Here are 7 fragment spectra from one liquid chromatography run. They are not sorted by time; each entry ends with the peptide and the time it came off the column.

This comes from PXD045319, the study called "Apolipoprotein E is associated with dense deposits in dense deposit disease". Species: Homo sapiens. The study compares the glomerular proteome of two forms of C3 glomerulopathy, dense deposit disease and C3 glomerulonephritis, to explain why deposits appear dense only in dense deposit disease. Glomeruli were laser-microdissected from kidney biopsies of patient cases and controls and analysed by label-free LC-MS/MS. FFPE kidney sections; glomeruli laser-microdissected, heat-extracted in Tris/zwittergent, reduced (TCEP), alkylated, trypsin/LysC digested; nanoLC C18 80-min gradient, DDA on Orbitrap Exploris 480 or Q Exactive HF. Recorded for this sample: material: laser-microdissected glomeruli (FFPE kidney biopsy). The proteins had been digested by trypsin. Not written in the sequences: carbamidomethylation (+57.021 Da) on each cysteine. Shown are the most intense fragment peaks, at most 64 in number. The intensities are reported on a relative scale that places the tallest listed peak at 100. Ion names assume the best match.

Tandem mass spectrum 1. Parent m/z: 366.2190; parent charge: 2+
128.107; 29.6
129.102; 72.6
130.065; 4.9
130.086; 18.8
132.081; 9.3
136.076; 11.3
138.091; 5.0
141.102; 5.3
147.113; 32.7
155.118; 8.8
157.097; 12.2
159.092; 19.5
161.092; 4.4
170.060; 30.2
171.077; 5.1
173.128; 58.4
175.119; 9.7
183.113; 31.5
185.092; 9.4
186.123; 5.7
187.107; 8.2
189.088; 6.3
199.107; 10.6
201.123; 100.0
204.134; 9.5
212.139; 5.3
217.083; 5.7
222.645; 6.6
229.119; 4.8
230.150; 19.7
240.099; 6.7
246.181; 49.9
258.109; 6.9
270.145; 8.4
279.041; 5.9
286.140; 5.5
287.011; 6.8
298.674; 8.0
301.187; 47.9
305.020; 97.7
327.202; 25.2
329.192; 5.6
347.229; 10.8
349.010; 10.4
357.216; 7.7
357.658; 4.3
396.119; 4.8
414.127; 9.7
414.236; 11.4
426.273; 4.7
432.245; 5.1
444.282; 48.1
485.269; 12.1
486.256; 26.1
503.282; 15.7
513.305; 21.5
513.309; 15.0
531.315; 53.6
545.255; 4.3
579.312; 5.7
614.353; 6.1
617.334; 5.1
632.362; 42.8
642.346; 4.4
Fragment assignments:
| m/z | ion |
|---|---|
| 157.097 | internal SP-28 |
| 161.092 | internal TS-28 |
| 171.077 | internal TS-18 |
| 173.128 | a2 |
| 183.113 | b2-18 |
| 185.092 | internal SP |
| 189.088 | internal TS |
| 199.107 | internal PT |
| 201.123 | b2 |
| 212.139 | internal TK-18 |
| 222.645 | y4^2 |
| 230.150 | internal TK |
| 246.181 | y2 |
| 270.145 | b3-18 |
| 286.140 | internal TSP |
| 298.674 | b6-18^2 |
| 327.202 | internal PTK |
| 347.229 | y3 |
| 357.216 | parent-18^2 |
| 414.236 | internal SPTK |
| 426.273 | y4-18 |
| 444.282 | y4 |
| 486.256 | b5 |
| 513.305 | y5-18 |
| 531.315 | y5 |
| 614.353 | b6 |
| 632.362 | y6 |
Rank 1: VTSPTKV
How sure: 99%
Elution time: 11.1 minutes

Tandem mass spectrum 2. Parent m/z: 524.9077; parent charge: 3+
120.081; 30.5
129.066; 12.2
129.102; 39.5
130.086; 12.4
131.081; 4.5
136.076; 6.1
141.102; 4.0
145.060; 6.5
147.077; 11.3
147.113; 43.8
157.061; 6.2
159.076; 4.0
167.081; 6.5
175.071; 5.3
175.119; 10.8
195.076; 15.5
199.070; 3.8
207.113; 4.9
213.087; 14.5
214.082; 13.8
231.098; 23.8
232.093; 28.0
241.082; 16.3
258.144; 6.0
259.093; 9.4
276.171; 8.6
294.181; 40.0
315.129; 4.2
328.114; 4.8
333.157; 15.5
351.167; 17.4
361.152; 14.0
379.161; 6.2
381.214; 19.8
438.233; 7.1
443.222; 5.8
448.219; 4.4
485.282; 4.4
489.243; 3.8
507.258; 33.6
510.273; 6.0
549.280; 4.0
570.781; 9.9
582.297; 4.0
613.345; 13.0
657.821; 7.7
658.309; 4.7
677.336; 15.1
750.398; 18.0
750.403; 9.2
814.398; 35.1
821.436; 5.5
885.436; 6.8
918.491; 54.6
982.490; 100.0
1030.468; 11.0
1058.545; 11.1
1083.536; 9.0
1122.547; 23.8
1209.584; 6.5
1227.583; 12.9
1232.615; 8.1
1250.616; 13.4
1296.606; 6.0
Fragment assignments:
| m/z | ion |
|---|---|
| 175.119 | y1 |
| 214.082 | internal SSG-18 |
| 231.098 | a2 |
| 232.093 | internal SSG |
| 241.082 | b2-18 |
| 259.093 | b2 |
| 328.114 | b3-18 |
| 443.222 | y7^2 |
| 485.282 | y4-64 |
| 549.280 | y4 |
| 570.781 | y10^2 |
| 613.345 | y5-64 |
| 657.821 | y12^2 |
| 677.336 | y5 |
| 750.398 | y6-64 |
| 814.398 | y6 |
| 821.436 | y7-64 |
| 885.436 | y7 |
| 918.491 | y8-64 |
| 982.490 | y8 |
| 1083.536 | y9 |
| 1122.547 | y10-18 |
| 1209.584 | y11-18 |
| 1227.583 | y11 |
| 1250.616 | y12-64 |
| 1296.606 | y12-18 |
Rank 1: EESSGTPAHQM[Oxidation]NLR
How sure: 99%
Elution time: 7.7 minutes

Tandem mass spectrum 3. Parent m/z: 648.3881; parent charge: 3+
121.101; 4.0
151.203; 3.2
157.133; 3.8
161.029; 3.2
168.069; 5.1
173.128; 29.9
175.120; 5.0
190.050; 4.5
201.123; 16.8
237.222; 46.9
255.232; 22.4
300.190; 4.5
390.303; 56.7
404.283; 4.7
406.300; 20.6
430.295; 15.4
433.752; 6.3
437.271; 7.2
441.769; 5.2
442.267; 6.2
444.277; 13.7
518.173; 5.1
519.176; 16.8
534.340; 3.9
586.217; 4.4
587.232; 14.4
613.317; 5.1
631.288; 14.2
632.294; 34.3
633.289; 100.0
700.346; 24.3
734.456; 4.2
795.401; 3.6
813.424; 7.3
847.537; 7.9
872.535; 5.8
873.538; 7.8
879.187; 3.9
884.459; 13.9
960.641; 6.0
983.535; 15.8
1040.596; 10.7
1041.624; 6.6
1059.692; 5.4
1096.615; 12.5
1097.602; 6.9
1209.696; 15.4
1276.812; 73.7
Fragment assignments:
| m/z | ion |
|---|---|
| 173.128 | a2 |
| 175.120 | y1 |
| 201.123 | b2 |
| 300.190 | b3 |
| 613.317 | y4 |
| 700.346 | y5 |
| 734.456 | b7 |
| 795.401 | y6-18 |
| 813.424 | y6 |
| 847.537 | b8 |
| 884.459 | y7 |
| 960.641 | b9 |
| 983.535 | y8 |
| 1059.692 | b10 |
| 1096.615 | y9 |
| 1209.696 | y10 |
Rank 1: SLVAILHLLVALSQYFR
How sure: 99%
Elution time: 96.8 minutes

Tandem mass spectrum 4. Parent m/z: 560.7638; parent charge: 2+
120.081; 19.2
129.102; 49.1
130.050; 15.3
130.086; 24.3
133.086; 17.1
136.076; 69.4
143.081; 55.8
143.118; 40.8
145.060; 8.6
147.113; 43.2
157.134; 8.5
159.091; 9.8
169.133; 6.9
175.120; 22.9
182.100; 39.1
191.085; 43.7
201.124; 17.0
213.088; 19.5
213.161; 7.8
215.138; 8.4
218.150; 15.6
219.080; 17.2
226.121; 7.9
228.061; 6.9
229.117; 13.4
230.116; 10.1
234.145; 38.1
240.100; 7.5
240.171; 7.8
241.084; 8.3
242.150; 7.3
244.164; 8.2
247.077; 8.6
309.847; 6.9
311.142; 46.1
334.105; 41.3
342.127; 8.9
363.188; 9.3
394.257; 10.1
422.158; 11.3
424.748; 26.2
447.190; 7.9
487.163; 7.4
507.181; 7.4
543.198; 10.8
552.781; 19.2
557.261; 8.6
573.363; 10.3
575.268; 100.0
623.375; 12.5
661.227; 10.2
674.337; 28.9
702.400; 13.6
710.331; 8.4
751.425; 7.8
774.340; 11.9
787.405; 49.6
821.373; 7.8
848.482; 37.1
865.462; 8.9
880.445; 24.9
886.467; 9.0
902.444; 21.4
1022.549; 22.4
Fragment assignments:
| m/z | ion |
|---|---|
| 129.102 | y1-18 |
| 130.086 | y1-17 |
| 147.113 | y1 |
| 191.085 | a2 |
| 219.080 | b2 |
| 234.145 | y2 |
| 334.105 | b3 |
| 342.127 | internal PDE |
| 363.188 | y3 |
| 447.190 | b4 |
| 557.261 | y5-18 |
| 575.268 | y5 |
| 674.337 | y6 |
| 787.405 | y7 |
| 902.444 | y8 |
Rank 1: SMDLVPDESK
How sure: 99%
Elution time: 29.3 minutes

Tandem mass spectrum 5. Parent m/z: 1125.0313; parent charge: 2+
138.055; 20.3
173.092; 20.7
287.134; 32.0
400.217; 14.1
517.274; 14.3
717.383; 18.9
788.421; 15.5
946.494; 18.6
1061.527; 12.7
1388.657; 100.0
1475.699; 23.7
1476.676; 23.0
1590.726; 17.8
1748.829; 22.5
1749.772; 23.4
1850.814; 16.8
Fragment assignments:
| m/z | ion |
|---|---|
| 173.092 | b2 |
| 287.134 | b3 |
| 400.217 | b4 |
| 517.274 | y4 |
| 717.383 | y6 |
| 788.421 | y7 |
| 946.494 | y9 |
| 1061.527 | y10 |
| 1388.657 | y13 |
| 1475.699 | y14 |
| 1590.726 | y15 |
Rank 1: TANLTGTDSPETDASASLQQNK
How sure: 99%
Elution time: 27.8 minutes

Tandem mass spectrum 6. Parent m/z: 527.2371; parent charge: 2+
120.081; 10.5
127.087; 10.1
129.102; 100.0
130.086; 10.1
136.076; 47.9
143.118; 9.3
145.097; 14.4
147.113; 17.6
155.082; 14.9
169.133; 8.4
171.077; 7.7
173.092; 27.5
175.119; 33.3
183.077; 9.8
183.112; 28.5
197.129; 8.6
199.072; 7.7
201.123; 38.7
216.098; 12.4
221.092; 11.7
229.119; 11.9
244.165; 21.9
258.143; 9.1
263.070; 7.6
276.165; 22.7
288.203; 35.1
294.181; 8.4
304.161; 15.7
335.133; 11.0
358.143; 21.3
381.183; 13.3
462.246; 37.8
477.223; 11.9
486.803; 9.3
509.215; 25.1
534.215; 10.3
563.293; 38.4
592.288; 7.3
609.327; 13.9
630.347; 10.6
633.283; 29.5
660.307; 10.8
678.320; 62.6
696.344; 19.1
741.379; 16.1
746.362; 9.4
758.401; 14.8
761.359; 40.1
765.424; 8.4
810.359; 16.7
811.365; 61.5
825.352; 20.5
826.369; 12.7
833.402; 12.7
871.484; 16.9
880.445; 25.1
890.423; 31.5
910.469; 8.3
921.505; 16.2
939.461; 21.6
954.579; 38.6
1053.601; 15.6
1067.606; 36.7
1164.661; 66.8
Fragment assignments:
| m/z | ion |
|---|---|
| 175.119 | y1 |
| 201.123 | a2 |
| 229.119 | b2 |
| 276.165 | y2 |
| 358.143 | b3-18 |
| 462.246 | y3 |
| 563.293 | y4 |
| 660.307 | y5-18 |
| 678.320 | y5 |
| 761.359 | y6-64 |
| 825.352 | y6 |
Rank 1: EVM[Oxidation]DTWTR
How sure: 99%
Likely interfering peptide: EATNPPVIQEEKPK, charge 3, m/z 527.28; its peaks: y1 147.113, y2 244.165, y5 630.347, y6 758.401, y7 871.484, y9 1067.606, y10 1164.661
Elution time: 17.6 minutes

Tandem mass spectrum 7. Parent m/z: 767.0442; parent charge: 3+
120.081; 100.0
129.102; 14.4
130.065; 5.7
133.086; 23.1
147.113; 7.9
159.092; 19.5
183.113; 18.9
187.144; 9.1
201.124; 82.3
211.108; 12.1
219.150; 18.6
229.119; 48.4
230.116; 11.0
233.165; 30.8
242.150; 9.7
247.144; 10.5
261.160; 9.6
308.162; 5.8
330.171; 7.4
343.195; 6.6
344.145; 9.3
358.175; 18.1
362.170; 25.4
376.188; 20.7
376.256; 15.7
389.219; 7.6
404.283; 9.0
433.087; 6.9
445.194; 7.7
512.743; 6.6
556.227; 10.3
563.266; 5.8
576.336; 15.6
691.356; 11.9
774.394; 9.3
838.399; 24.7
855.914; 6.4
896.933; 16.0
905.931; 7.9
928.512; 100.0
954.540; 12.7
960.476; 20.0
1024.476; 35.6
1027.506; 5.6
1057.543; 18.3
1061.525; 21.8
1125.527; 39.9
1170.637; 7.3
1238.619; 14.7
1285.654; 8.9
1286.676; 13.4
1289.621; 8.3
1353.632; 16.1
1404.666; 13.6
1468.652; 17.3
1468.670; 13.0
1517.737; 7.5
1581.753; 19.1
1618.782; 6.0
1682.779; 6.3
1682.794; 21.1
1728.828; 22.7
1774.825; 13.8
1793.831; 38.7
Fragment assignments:
| m/z | ion |
|---|---|
| 120.081 | imm F |
| 129.102 | y1-18 |
| 147.113 | y1 |
| 159.092 | imm W |
| 201.124 | a2 |
| 211.108 | b2-18 |
| 219.150 | internal VF-28 |
| 229.119 | b2 |
| 233.165 | internal FI-28 |
| 242.150 | internal IQ |
| 247.144 | internal VF |
| 261.160 | internal FI |
| 343.195 | internal IQT |
| 344.145 | internal LDD |
| 358.175 | b3-18 |
| 376.188 | b3 |
| 376.256 | y3 |
| 389.219 | internal FIQ |
| 445.194 | internal TLDD |
| 512.743 | y8^2 |
| 563.266 | y9^2 |
| 576.336 | y5 |
| 691.356 | y6 |
| 838.399 | y7 |
| 896.933 | y15-18^2 |
| 905.931 | y15^2 |
| 960.476 | y8-64 |
| 1024.476 | y8 |
| 1061.525 | b9 |
| 1125.527 | y9 |
| 1238.619 | y10 |
| 1353.632 | y11 |
| 1404.666 | y12-64 |
| 1468.670 | y12 |
| 1581.753 | y13 |
| 1682.794 | y14 |
| 1793.831 | y15-17 |
Rank 1: EVFIQTLDDLTWM[Oxidation]DAETKK
How sure: 99%
Elution time: 64.3 minutes